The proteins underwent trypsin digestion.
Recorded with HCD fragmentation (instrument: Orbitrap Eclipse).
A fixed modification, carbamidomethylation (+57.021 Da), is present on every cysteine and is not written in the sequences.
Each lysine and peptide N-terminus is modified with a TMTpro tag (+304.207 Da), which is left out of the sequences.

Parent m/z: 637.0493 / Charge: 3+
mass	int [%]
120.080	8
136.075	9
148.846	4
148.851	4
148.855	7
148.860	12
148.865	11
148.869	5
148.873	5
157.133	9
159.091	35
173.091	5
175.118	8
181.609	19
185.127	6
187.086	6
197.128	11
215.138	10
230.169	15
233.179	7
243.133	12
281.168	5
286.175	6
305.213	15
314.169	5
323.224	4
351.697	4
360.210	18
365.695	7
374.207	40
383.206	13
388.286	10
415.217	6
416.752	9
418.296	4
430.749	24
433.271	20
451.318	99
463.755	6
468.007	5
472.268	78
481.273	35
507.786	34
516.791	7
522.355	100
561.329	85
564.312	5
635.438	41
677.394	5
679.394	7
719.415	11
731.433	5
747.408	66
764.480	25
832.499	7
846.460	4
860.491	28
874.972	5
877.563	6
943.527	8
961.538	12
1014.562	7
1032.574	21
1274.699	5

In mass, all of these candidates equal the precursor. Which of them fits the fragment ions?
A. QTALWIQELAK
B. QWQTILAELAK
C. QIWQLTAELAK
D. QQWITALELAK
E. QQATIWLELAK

D

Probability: 99%
Explained peaks:
* 451.318 = y1
* 522.355 = y2
* 635.438 = y3
* 764.480 = y4
* 877.563 = y5
* 433.271 = b1
* 561.329 = b2
* 747.408 = b3
* 860.491 = b4
* 961.538 = b5
* 1032.574 = b6
* 1274.699 = b8
* 943.527 = b5-H2O
* 1014.562 = b6-H2O
* 719.415 = a3
* 832.499 = a4
* 157.133 = internal-AL-CO
* 173.091 = internal-TA
* 185.127 = internal-AL
* 197.128 = internal-IT-H2O
* 215.138 = internal-IT
* 243.133 = internal-LE
* 286.175 = internal-ITA
* 314.169 = internal-ALE
* 415.217 = internal-TALE
* 159.091 = immonium W
* 305.213 = cleaved tag